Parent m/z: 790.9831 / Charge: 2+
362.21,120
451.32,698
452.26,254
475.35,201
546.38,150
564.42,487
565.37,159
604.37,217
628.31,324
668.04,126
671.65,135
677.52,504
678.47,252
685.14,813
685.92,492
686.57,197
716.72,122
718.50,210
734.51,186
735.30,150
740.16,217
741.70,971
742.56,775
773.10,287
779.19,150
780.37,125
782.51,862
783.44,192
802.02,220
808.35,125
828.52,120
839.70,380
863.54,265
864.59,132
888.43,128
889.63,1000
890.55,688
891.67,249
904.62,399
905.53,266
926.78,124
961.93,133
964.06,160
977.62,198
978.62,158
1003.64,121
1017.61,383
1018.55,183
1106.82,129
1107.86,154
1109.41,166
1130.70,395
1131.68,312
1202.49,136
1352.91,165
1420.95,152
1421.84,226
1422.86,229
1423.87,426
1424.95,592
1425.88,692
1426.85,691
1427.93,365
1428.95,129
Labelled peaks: y1 = 451.32; y2 = 564.42; y3 = 677.52; y4 = 863.54; y5 = 977.62; y6 = 1106.82; b1 = 362.21; b2 = 475.35; b3 = 604.37; b4 = 718.50; b5 = 904.62; b6 = 1017.61; b7 = 1130.70; y2-H2O = 546.38; y1 M+1 = 452.26; y2 M+1 = 565.37; y3 M+1 = 678.47; y4 M+1 = 864.59; b5 M+1 = 905.53; y5 M+1 = 978.62; b6 M+1 = 1018.55; b7 M+1 = 1131.68
Top hit: [+304.2071]-GLENWLLK[+304.2071]
Est. probability: 0.99
Modifications: a TMTpro tag on the N-terminus and a TMTpro tag on K8
Backbone bonds with an ion: 7 of 7
From protein: Nuclear receptor coactivator 4 (NCOA4, Q13772)
Protein positions: 256-263

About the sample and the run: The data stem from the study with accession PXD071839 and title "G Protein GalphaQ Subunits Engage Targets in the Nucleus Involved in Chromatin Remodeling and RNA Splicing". Taxon: Homo sapiens. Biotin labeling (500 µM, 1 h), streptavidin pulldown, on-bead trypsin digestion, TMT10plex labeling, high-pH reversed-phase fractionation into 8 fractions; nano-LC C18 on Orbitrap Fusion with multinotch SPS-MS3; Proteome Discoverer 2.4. The protein sample was treated with trypsin for digestion. Fragmentation by CID; spectra measured on Orbitrap Fusion. MS2 resolution: low (0.5 m/z tolerance).